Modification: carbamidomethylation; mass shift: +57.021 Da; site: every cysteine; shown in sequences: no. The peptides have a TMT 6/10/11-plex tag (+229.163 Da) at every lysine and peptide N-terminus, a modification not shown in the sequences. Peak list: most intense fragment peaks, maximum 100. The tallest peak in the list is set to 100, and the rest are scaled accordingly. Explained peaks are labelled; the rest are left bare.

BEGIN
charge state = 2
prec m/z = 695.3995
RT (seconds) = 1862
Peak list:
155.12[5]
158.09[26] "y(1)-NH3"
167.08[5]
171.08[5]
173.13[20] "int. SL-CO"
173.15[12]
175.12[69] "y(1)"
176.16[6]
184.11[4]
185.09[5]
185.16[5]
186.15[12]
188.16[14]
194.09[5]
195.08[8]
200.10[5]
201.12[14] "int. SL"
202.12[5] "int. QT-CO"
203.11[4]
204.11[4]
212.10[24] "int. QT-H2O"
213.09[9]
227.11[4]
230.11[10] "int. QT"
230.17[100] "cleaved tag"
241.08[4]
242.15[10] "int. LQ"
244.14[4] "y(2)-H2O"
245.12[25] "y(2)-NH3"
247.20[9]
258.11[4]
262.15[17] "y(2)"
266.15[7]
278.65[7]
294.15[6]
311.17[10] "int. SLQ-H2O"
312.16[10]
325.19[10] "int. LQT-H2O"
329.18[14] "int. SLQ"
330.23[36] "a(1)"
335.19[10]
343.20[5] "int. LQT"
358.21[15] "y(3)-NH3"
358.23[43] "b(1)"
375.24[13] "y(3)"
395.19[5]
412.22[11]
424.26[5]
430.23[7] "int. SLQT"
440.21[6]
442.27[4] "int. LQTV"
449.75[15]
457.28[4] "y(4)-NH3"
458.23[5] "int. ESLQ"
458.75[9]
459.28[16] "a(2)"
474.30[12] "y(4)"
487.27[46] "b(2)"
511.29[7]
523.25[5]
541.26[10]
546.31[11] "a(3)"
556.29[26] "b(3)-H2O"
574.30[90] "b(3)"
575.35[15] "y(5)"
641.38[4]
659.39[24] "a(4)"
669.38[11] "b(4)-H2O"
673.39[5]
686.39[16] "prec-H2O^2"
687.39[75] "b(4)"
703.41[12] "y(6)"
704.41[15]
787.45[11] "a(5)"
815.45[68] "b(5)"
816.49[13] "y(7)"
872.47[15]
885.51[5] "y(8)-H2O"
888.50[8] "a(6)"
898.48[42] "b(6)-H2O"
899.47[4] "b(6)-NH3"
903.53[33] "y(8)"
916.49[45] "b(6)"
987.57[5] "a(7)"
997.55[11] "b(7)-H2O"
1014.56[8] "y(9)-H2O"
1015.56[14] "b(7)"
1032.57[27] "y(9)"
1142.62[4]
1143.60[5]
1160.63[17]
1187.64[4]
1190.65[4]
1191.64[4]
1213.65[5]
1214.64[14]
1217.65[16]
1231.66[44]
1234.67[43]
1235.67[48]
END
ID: QESLQTVLSR
Posterior probability: 99%
Monoisotopic mass: 1388.7826 Da; Mass error: +1.3 ppm; Bonds covered: 9 of 9; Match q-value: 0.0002; Protein: Microtubule-actin cross-linking factor 1 (Macf1, D3ZHV2); Location: 2390-2399; Order not fixed by the main ion series: none

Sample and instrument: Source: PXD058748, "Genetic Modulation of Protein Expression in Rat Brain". The origin of the sample is Rattus norvegicus. Recorded for this sample: material: whole brain. The digest was prepared with trypsin. Peptides were fragmented with HCD and the spectra were recorded on Orbitrap Fusion.